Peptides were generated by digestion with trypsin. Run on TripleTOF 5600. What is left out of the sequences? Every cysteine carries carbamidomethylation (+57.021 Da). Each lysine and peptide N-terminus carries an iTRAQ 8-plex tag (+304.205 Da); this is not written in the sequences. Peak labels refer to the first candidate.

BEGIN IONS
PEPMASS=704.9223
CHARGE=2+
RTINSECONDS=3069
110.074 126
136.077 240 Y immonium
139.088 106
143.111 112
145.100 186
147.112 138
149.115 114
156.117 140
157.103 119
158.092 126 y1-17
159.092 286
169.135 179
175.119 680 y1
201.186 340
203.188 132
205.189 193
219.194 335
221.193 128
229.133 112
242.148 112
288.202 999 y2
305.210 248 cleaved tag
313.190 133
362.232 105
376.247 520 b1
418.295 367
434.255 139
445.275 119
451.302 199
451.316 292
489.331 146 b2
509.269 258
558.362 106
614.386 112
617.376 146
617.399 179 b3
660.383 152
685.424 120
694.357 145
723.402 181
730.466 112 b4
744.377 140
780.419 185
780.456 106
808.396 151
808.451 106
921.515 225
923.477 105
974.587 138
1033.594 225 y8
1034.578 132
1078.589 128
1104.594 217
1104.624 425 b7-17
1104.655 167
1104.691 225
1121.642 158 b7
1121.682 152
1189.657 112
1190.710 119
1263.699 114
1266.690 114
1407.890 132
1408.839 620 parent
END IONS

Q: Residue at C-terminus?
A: The residue is arginine (R).

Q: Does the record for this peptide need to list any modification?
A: None.

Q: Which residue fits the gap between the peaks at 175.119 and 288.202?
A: Taking the difference yields 113.083, in agreement with leucine or isoleucine (L/I), residue mass 113.084.

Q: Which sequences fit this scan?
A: {"ALQLLYDLR": "99%"}

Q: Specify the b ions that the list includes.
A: b1, b2, b3, b4 and b7.

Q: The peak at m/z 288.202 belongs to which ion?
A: The peak at m/z 288.202 is y2: the last 2 residues (LR), charge 1+.

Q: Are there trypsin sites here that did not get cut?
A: None.

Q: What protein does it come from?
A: Conserved oligomeric Golgi complex subunit 1 (COG1, A0ABI8AHD6), residues 837 to 845.